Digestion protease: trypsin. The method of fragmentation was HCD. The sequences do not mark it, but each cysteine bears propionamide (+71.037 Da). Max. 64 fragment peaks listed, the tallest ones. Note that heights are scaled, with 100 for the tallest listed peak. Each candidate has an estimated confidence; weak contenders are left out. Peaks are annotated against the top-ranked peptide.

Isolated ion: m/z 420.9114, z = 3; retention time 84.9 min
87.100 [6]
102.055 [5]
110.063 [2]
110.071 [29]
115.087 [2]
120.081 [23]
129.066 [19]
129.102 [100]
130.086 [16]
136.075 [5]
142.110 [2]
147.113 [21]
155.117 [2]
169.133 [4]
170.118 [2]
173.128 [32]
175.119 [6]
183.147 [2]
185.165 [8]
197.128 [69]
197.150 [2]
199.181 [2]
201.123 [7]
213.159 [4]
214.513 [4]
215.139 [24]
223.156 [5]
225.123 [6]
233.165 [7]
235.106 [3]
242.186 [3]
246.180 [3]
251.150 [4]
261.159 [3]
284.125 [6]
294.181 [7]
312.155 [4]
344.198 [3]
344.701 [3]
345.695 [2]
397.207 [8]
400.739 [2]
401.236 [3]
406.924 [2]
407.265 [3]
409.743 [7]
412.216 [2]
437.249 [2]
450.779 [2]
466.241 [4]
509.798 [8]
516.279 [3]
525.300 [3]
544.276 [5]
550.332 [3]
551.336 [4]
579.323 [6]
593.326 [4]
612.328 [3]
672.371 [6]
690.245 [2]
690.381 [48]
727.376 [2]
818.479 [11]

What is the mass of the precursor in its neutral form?
1259.712 Da, found by subtracting 1.00728 from the m/z and multiplying the difference by 3.

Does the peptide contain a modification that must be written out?
Negative.

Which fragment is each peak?
y1-H2O 129.10 | y6 690.38 | a2 215.14 | F immonium 120.08 | y1 147.11 | y1-NH3 130.09 | y7 818.48 | int(PGEL) 397.21 | y9(2+) 509.80 | y7(2+) 409.74 | y2 294.18 | b2-H2O 225.12 | int(PGE) 284.13 | y6-H2O 672.37 | a1 102.06 | int(PGELF) 544.28 | y5 593.33 | b3-H2O 312.16 | y3 407.27 | y7-H2O(2+) 400.74 | int(KPGE) 412.22 | y6(2+) 345.70

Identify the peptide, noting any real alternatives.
{"EISIKPGELFK": "99%"}

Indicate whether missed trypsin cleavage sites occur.
No missed sites.

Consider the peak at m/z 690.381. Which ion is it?
It is y6 at m/z 690.381: the last 6 residues (PGELFK), charge 1+.

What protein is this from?
DNA-directed RNA polymerase (rpoC2, G9FID0, Phaeocystis antarctica), residues 680 to 690; number of other genes with the same peptide: 1.